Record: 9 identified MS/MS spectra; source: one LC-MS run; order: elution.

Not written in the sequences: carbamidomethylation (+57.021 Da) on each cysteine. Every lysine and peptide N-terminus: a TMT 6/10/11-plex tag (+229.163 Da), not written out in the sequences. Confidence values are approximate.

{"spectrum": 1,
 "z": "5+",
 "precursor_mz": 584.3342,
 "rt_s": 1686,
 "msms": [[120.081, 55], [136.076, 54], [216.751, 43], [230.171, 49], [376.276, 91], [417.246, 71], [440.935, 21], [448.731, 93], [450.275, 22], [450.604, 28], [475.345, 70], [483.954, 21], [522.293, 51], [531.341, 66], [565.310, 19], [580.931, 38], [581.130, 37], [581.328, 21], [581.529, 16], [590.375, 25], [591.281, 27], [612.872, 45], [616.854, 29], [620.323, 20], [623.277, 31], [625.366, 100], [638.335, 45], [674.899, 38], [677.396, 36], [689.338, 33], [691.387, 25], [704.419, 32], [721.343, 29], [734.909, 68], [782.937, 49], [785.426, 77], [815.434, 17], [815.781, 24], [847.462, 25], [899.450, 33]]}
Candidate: RSPSRPLPEVTDEYKNDVK (confidence 99%)
Peak identities: immonium Y (136.076), tag ion (230.171), y1 (376.276), b9^3+ (417.246), b10^3+ (450.275), y2 (475.345), b11^3+ (483.954), b12^3+ (522.293), y5^2+ (531.341), b13^3+ (565.310), prec-NH3^5+ (580.931), prec-NH3^5+ 13C (581.130), prec-NH3^5+ 13C2 (581.328), prec-NH3^5+ 13C3 (581.529), y3 (590.375), y6^2+ (612.872), b9-NH3^2+ (616.854), b9^2+ (625.366), b10^2+ (674.899), y7^2+ (677.396), y4 (704.419), y8^2+ (734.909), b12^2+ (782.937), y9^2+ (785.426), y17^3+ (815.781), b13^2+ (847.462)

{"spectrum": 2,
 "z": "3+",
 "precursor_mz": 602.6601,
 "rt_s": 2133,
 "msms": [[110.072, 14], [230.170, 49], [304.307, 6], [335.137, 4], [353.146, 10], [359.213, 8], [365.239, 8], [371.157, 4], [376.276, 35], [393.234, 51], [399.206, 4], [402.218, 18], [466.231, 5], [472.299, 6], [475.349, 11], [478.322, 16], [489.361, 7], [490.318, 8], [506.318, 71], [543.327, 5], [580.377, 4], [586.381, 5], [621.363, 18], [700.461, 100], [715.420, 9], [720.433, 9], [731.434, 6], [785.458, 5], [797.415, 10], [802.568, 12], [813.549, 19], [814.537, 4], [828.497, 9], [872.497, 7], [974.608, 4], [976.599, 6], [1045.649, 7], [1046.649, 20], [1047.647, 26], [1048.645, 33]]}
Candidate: LEALESHPPGELER (confidence 90%)
Peak identities: immonium H (110.072), tag ion (230.170), y7^2+ (399.206), b2 (472.299), b3 (543.327), b5 (785.458), y7 (797.415), b6 (872.497)

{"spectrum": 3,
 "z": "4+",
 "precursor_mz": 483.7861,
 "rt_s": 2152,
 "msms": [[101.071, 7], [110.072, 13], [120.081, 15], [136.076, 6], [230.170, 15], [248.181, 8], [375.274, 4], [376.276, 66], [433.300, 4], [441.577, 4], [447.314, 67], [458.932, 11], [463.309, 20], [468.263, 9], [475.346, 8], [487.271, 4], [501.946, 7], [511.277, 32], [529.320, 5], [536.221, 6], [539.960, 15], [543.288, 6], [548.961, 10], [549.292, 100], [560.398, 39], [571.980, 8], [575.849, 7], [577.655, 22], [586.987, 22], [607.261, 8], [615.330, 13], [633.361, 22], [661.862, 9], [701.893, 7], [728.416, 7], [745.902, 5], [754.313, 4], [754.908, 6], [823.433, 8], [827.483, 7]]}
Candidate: EQQIVIQSSGGLSK (confidence 90%)
Peak identities: immonium Q (101.071), tag ion (230.170), y1 (376.276), y2 (463.309), b2 (487.271), b3 (615.330), b4 (728.416), b5 (827.483)

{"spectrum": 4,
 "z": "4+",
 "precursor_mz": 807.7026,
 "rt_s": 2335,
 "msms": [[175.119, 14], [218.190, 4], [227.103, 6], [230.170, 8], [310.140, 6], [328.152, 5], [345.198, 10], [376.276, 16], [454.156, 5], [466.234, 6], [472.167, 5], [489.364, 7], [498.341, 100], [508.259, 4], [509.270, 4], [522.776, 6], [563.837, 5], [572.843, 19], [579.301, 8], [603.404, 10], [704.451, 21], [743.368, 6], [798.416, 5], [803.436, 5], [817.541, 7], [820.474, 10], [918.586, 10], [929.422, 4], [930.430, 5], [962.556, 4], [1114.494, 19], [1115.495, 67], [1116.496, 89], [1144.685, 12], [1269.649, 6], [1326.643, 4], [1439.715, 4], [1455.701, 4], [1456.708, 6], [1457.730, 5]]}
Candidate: HPDSHQLFIGNLPHEVDKSELK (confidence 90%)
Peak identities: tag ion (230.170), y1 (376.276), b6^2+ (466.234), y2 (489.364), b7^2+ (522.776), b3 (579.301), prec-NH3^4+ (803.436), y10^2+ (820.474), y13^2+ (962.556), b11-H2O (1457.730)

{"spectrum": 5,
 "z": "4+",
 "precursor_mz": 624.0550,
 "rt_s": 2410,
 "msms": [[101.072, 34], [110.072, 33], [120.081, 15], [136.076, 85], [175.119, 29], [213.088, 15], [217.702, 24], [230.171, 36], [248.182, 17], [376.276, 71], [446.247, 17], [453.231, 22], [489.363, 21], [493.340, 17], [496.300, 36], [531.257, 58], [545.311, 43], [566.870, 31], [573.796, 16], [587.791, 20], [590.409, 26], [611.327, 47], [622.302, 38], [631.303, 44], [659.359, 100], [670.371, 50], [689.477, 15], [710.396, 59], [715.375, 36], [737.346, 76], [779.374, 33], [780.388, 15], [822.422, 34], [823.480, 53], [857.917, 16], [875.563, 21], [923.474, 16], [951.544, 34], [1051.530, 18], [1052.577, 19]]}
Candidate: IFCCHGGLSPDLQSM(ox)EQIR (confidence 90%)
Peak identities: immonium Q (101.072), immonium H (110.072), immonium F (120.081), y1 (175.119), tag ion (230.171), y4 (545.311), b8^2+ (587.791), b9-H2O^2+ (622.302), b9^2+ (631.303), y6-CH4SO (715.375), b11^2+ (737.346), y6 (779.374), b13^2+ (857.917)

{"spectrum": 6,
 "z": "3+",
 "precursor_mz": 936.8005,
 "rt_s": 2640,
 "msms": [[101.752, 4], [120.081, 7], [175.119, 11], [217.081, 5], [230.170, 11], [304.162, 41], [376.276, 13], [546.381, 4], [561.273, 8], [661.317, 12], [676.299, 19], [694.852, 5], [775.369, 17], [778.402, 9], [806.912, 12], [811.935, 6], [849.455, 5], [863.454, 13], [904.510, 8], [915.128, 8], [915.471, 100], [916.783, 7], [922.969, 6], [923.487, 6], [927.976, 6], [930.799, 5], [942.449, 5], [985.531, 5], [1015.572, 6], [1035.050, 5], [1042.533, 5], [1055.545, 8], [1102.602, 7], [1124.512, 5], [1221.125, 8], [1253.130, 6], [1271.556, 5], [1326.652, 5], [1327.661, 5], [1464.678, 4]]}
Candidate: DTDDVPM(ox)ILVGNKCDLEDER (confidence 90%)
Peak identities: y1 (175.119), tag ion (230.170), y2 (304.162), b3 (561.273), y5 (661.317), b4 (676.299), b5 (775.369), prec-CH4SO^3+ (915.471), prec-H2O^3+ (930.799), b18^2+ (1253.130)

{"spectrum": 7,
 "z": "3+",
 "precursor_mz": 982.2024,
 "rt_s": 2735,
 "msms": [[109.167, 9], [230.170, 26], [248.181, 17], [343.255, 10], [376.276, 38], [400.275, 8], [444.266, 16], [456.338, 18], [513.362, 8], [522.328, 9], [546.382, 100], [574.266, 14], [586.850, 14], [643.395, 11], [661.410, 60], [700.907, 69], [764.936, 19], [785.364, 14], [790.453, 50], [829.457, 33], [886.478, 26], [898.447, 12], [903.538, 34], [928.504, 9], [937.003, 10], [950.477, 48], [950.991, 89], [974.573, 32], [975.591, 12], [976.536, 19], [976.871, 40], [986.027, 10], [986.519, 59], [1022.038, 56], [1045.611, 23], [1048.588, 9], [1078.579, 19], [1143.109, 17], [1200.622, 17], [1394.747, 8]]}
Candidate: VDKIEELDQENEAALENGIK (confidence 90%)
Peak identities: tag ion (230.170), y1 (376.276), b2 (444.266), b5^2+ (522.328), y3 (546.382), b6^2+ (586.850), b7^2+ (643.395), b8^2+ (700.907), b9^2+ (764.936), b10^2+ (829.457), b11^2+ (886.478), b12^2+ (950.991), prec-NH3^3+ (976.536), prec-NH3^3+ 13C (976.871), b13^2+ (986.519), b14^2+ (1022.038), b15^2+ (1078.579), b16^2+ (1143.109)

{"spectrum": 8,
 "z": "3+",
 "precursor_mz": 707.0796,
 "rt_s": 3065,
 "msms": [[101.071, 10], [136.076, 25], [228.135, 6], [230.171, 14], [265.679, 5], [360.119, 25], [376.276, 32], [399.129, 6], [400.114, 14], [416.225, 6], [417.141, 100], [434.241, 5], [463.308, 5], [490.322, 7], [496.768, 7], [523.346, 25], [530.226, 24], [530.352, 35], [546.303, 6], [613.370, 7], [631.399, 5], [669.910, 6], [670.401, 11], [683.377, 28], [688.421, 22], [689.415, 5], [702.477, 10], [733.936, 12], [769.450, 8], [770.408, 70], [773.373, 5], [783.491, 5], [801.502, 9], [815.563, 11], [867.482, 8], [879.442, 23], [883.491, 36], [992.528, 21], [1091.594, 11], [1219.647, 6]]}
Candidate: YNSLGDLVQVLGTPGK (confidence 99%)
Peak identities: immonium Q (101.071), immonium Y (136.076), tag ion (230.171), y3^2+ (265.679), y1 (376.276), y3 (530.352), y4 (631.399), y5 (688.421), y6-H2O (783.491), y6 (801.502), b6 (879.442), b7 (992.528), b8 (1091.594), b9 (1219.647)

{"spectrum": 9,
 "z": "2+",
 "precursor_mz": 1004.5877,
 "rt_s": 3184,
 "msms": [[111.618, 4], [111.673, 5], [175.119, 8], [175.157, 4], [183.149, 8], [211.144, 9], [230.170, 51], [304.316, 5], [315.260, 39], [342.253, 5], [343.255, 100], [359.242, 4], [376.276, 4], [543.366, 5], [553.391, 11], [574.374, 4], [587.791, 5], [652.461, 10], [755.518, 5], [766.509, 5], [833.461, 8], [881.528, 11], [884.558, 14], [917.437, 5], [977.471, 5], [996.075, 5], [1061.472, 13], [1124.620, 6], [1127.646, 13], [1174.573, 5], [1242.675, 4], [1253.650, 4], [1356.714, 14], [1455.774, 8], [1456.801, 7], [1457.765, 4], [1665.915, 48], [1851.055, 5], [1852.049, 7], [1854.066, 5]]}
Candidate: LPIVNDQDELVAIIAR (confidence 99%)
Peak identities: y1 (175.119), internal PI-CO (183.149), internal PI (211.144), tag ion (230.170), a1 (315.260), b1 (343.255), y3 (359.242), y5 (543.366), b3 (553.391), b4 (652.461), y7 (755.518), b5 (766.509), y15^2+ (833.461), b6 (881.528), y8 (884.558), prec-NH3^2+ (996.075), b8 (1124.620), y10 (1127.646), y11 (1242.675), b9 (1253.650), y12 (1356.714), y13 (1455.774), y15 (1665.915)

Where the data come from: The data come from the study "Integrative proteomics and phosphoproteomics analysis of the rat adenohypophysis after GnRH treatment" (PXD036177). The sample was taken from Rattus norvegicus. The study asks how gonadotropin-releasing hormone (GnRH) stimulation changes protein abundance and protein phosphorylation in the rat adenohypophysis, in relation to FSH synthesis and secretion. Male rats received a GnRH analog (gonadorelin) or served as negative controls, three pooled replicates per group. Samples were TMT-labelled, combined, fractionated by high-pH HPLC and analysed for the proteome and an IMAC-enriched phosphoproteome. Conditions of this sample: material: adenohypophysis; multiplexed conditions: negative control and GnRH (gonadorelin) treated. The protein sample was treated with trypsin for digestion. For these measurements the instrument was Q Exactive HF and fragmentation was done by HCD.